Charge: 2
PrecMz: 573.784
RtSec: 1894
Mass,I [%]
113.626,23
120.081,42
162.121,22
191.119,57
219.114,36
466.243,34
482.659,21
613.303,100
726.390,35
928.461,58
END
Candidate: AFDSIFGYAR
How sure: highly likely
Could also be: none
Formula: C54H75N13O15 | Bond coverage: 4 of 9 | Protein: 4-hydroxy-tetrahydrodipicolinate reductase (dapB, A0A4P9CD23) | Location: 67-76 | Species: Eubacterium maltosivorans | Stretches of unproven order: A1-F2, D3-S4, G7-R10
Fragment assignments: immonium F at 120.081, a2 at 191.119, b2 at 219.114, y4 at 466.243, y5 at 613.303, y6 at 726.390, y8 at 928.461

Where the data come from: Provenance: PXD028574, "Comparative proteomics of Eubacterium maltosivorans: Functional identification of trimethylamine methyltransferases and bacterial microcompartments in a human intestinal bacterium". The biological material was derived from Eubacterium maltosivorans. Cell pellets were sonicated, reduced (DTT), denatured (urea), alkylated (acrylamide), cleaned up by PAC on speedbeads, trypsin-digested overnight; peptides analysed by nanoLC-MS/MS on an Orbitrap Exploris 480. Experimental condition: material: cells; medium: basal medium with 2.5 g/L peptone and 2.5 g/L yeast extract; treatment: betaine; dose: 20 mM; time: late exponential phase. Digestion was done with trypsin. The instrument was Orbitrap Exploris 480, and the fragmentation method was HCD.